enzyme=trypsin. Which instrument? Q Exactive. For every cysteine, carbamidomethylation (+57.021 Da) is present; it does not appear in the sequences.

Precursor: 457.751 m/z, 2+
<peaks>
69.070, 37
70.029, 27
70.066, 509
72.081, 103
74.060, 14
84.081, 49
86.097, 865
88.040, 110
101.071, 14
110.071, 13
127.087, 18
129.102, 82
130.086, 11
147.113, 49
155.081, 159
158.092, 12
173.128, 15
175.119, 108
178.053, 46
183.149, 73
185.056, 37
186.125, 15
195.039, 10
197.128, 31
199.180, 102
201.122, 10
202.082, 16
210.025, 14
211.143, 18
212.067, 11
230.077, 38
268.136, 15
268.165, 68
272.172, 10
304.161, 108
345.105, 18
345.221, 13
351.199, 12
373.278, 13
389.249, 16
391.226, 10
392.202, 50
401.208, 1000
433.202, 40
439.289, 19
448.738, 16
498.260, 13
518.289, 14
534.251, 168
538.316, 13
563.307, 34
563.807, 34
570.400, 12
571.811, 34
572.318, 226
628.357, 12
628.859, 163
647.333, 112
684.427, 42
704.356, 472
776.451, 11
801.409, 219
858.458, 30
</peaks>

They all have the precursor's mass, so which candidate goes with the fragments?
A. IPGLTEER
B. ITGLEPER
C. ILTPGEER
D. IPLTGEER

Candidate A, IPGLTEER. b and y ion matches: 10 for A, 4 for B, 5 for C and 7 for D.

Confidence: high
Assigned peaks: 401.208 = y7 2+ | 86.097 = immonium L/I | 70.066 = immonium P | 704.356 = y6 | 801.409 = y7 | 534.251 = y4 | 155.081 = internal-PG | 647.333 = y5 | 304.161 = y2 | 175.119 = y1 | 183.149 = a2 | 268.165 = b3 | 392.202 = y7-H2O 2+ | 433.202 = y3 | 127.087 = internal-PG-CO | 211.143 = b2 | 74.060 = immonium T | 158.092 = y1-NH3